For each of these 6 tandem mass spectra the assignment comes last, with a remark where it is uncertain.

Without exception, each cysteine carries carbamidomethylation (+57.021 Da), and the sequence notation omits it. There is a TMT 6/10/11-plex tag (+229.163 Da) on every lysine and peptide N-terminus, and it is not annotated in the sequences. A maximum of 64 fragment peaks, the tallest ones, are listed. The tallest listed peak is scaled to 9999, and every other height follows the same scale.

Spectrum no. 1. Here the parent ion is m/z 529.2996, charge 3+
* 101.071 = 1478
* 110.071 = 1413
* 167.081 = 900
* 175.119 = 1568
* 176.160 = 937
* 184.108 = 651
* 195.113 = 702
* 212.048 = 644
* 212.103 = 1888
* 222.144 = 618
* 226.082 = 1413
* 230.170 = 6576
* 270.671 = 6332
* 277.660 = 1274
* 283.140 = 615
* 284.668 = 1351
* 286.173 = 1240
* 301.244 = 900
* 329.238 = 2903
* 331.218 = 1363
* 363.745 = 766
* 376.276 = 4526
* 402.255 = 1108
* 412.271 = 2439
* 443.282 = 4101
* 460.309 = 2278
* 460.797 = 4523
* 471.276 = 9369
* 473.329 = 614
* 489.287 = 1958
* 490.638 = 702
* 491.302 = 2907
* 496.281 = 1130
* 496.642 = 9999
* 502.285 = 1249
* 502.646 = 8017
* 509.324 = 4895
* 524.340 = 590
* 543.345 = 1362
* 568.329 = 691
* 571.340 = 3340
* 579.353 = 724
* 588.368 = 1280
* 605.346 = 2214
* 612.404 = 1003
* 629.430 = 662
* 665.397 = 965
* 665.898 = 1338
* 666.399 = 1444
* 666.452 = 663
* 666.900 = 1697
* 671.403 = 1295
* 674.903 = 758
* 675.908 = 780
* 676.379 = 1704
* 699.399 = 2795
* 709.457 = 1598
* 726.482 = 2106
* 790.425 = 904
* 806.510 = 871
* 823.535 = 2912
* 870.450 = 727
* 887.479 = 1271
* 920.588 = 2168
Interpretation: TAS[Phospho]PPPPPKR
Probability: 0.98
Labelled peaks: 175.119 y1 +R | 629.430 y3 +PK | 726.482 y4 +P | 363.745 y4^2+ | 823.535 y5 +P | 412.271 y5^2+ | 920.588 y6 +P | 460.797 y6^2+ | 509.324 y7^2+ +P | 331.218 b1 +T | 402.255 b2 +A | 612.404 y3-NH3 | 709.457 y4-NH3 | 806.510 y5-NH3 | 579.353 y9-H3PO4^2+ | 471.276 b3-H3PO4 | 568.329 b4-H3PO4 | 496.642 precursor-H3PO4^3+ | 230.170 whole tag

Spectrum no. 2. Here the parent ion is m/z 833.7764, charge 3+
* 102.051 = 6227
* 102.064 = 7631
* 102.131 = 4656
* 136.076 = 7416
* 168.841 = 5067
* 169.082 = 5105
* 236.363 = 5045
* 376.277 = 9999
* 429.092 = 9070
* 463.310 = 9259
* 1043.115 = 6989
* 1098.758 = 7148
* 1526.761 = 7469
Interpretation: none found

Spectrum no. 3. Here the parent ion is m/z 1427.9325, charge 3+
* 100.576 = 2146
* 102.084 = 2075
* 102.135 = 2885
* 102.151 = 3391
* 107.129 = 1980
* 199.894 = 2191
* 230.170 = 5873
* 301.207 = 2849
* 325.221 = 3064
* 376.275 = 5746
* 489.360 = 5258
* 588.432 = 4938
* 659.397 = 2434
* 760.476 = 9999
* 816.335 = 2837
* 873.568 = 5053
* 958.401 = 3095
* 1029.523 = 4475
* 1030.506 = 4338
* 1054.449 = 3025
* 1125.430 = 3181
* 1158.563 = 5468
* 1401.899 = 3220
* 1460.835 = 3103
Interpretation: unknown

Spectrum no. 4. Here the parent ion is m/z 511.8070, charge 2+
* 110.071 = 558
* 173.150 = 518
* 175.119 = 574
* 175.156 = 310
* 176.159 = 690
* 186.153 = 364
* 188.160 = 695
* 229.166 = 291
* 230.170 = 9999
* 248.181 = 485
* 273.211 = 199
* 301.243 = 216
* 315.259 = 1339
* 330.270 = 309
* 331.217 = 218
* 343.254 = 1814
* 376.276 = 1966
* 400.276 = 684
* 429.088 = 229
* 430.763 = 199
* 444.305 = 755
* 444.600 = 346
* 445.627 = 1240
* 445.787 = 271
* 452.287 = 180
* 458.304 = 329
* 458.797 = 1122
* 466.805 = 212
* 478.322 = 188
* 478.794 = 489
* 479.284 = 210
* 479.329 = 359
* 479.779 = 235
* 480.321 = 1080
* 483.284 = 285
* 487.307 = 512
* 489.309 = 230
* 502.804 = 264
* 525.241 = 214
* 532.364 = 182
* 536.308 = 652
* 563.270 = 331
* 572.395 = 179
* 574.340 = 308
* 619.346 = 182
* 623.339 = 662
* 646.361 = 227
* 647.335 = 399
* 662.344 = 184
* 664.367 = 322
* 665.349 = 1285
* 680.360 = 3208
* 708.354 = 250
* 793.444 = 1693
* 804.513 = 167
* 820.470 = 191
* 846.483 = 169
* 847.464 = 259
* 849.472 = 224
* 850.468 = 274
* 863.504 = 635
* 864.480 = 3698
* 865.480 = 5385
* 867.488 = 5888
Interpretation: no confident match

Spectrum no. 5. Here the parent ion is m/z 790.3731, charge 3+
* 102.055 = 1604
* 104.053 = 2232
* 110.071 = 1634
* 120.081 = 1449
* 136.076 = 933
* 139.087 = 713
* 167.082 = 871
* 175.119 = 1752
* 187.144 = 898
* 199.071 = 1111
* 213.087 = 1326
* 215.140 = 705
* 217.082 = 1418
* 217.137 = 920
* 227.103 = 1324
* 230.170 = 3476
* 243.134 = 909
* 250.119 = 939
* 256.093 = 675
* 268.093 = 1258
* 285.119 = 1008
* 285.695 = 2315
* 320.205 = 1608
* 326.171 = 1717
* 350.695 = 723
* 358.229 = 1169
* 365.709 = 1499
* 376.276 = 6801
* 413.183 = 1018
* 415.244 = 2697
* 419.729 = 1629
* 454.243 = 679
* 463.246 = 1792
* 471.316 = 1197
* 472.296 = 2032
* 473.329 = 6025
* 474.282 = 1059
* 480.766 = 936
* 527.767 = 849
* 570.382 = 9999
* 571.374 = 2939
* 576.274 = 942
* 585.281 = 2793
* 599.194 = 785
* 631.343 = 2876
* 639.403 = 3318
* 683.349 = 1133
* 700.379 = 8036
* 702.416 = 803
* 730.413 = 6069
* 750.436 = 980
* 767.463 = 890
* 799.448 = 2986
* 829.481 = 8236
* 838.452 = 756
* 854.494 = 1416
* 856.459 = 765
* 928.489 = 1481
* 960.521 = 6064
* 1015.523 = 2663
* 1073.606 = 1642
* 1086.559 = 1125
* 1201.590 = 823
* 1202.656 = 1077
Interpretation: unknown

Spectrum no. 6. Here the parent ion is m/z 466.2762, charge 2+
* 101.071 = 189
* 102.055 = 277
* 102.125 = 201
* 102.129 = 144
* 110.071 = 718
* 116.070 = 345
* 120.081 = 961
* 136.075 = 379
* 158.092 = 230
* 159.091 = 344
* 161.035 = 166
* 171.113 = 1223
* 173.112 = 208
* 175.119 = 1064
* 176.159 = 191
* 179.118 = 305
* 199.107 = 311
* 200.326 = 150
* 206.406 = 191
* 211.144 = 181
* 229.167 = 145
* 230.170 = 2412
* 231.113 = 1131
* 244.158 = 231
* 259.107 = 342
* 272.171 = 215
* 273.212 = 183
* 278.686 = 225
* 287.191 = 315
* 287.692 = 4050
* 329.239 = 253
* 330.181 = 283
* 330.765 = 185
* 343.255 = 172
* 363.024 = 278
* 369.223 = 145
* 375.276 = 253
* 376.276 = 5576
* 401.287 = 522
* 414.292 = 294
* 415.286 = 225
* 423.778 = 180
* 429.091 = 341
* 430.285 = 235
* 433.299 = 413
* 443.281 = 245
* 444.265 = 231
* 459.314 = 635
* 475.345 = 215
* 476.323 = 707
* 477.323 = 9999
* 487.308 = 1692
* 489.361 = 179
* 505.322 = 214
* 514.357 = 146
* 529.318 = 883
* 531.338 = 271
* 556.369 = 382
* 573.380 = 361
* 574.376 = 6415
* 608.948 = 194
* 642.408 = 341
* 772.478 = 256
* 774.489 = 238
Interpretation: unassigned

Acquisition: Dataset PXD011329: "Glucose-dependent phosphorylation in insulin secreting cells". Sample source (organism): Rattus norvegicus. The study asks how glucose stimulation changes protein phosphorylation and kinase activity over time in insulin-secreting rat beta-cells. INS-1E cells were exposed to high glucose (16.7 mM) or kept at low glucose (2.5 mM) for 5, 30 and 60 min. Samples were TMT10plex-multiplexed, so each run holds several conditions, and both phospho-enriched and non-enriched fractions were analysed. RIPA lysis, TCEP reduction, iodoacetamide alkylation, methanol/chloroform precipitation, trypsin/LysC digestion, TMT10plex labelling and pooling, TiO2 phosphopeptide enrichment; nano RP-LC MS/MS on an LTQ Orbitrap Elite with C18 PepMap columns. Digestion of the proteins employed trypsin. Spectra from LTQ Orbitrap Elite.